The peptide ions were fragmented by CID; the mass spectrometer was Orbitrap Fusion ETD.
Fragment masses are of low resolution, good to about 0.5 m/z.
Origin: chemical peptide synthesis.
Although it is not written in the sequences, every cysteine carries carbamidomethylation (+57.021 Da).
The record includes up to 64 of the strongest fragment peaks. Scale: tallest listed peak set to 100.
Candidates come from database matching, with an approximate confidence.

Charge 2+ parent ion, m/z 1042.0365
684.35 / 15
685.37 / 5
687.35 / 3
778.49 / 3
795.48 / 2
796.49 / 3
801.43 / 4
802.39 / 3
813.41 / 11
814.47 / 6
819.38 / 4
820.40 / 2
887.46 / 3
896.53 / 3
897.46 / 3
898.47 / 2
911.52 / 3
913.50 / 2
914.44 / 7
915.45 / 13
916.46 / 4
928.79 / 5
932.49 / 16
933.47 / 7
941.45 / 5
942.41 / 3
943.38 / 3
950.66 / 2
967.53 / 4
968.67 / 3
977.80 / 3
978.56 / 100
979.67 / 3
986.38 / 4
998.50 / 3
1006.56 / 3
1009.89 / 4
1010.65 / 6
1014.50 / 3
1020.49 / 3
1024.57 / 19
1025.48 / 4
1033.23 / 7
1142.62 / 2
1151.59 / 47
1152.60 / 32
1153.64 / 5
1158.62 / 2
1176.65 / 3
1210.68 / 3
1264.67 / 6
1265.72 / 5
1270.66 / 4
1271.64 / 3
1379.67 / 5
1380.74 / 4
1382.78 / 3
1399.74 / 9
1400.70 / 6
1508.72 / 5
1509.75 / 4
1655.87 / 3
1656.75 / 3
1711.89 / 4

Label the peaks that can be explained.
684.35 → y6
813.41 → y7 +E
941.45 → y8 +Q
1151.59 → y10 +PL
1264.67 → y11 +L
1379.67 → y12 +D
1508.72 → y13 +E
1655.87 → y14 +F
819.38 → b7
932.49 → b8 +L
1142.62 → b10 +PL
1270.66 → b11 +Q
1399.74 → b12 +E
1711.89 → b15 +PQS
795.48 → y7-H2O
687.35 → b6-NH3
801.43 → b7-H2O
914.44 → b8-H2O
915.45 → b8-NH3
685.37 → y6 M+1
814.47 → y7 M+1
820.40 → b7 M+1
916.46 → b8-NH3 M+1
933.47 → b8 M+1
942.41 → y8 M+1
1152.60 → y10 M+1
1265.72 → y11 M+1
1271.64 → b11 M+1
1380.74 → y12 M+1
1400.70 → b12 M+1
1509.75 → y13 M+1
1656.75 → y14 M+1

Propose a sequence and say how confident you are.
NISLFEDLPLQEPQSPQK
ID confidence: 99%